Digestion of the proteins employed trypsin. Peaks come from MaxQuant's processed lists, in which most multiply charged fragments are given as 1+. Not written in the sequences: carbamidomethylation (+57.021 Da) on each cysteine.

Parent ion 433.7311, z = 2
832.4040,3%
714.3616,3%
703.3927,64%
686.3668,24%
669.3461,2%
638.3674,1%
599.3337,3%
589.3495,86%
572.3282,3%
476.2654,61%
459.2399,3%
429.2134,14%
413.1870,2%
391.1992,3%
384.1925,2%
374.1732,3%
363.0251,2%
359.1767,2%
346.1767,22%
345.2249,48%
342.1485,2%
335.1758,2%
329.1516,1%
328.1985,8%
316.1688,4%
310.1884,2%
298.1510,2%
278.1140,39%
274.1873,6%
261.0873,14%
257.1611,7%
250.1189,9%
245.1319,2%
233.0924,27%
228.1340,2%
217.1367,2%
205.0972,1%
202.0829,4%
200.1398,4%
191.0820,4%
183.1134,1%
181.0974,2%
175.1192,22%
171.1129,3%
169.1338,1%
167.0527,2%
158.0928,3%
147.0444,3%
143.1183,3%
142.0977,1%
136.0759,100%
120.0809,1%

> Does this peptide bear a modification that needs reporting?
The answer is no.

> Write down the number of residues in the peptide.
Its length is 7 residues.

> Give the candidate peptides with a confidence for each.
YNLMAVR (99%)

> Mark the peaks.
136.0759 (imm(Y)), 143.1183 (int AV-CO), 158.0928 (y1-NH3), 171.1129 (int AV), 175.1192 (y1), 200.1398 (int NL-CO), 217.1367 (int LM-CO), 228.1340 (int NL), 245.1319 (int LM), 250.1189 (a2), 257.1611 (y2-NH3), 261.0873 (b2-NH3), 274.1873 (y2), 278.1140 (b2), 316.1688 (int LMA), 328.1985 (y3-NH3), 345.2249 (y3), 359.1767 (int NLM), 374.1732 (b3-NH3), 391.1992 (b3), 459.2399 (y4-NH3), 476.2654 (y4), 572.3282 (y5-NH3), 589.3495 (y5), 686.3668 (y6-NH3), 703.3927 (y6)

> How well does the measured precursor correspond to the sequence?
A theoretical m/z of 433.7313 puts the error at -0.4 ppm.

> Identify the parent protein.
T-complex protein 1 subunit theta (LOC113498305, A0A7E5W0E1, Trichoplusia ni), residues 308 to 314.

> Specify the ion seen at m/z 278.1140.
The ion observed at m/z 278.1140 is b2. It represents the first 2 residues (YN), charge 1+.

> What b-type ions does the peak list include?
b2 and b3.